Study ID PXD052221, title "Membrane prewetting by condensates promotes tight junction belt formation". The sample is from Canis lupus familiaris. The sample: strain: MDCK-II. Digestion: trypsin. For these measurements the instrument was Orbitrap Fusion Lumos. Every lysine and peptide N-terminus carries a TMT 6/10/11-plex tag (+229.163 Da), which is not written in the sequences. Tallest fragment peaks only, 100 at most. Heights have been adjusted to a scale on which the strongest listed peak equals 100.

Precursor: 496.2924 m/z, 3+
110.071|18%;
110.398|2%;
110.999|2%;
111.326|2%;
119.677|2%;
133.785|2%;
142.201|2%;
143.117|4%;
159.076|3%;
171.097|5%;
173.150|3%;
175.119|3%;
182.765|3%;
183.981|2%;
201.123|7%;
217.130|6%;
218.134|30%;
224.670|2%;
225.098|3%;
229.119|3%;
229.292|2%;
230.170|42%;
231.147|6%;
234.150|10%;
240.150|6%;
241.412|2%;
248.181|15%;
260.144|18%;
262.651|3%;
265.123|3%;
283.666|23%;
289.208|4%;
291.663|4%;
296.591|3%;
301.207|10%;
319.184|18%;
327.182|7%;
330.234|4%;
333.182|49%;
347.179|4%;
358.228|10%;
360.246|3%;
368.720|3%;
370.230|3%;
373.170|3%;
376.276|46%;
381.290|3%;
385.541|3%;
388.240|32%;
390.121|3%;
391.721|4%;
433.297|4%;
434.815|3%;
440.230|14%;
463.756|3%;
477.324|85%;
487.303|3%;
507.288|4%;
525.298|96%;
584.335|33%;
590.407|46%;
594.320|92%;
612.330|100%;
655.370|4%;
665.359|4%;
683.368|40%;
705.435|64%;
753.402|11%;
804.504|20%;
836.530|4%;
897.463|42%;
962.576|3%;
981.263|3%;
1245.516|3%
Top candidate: ASHSAVDITK (0.99)
Molecular formula: C59[13C]8H113N15[15N]2O20 | Calculated mass: 1485.8557 Da | Precursor mass error: -0.2 ppm | Intensity explained: 77% | Source protein: Gephyrin (GPHN, A0A8C0S447) | Location: 370-379 | Order not fixed by the main ion series: none
Assigned peaks: y1+ 376.28; y2+ 477.32; y3+ 590.41; y4+ 705.44; y5+ 804.50; y7+ 962.58; b1+ 301.21; b2+ 388.24; b3+ 525.30; b4+ 612.33; b5+ 683.37; b6++ 391.72; b7+ 897.46; b2-H2O+ 370.23; b3-H2O+ 507.29; b4-H2O+ 594.32; b5-H2O+ 665.36; b5-H2O++ 333.18; b7-H2O++ 440.23; a2+ 360.25; a4+ 584.34; a5+ 655.37; int(SA) 159.08; int(DI-CO) 201.12; int(SH) 225.10; int(DI) 229.12; int(SAVD) 373.17; immonium H 110.07; tag ion 230.17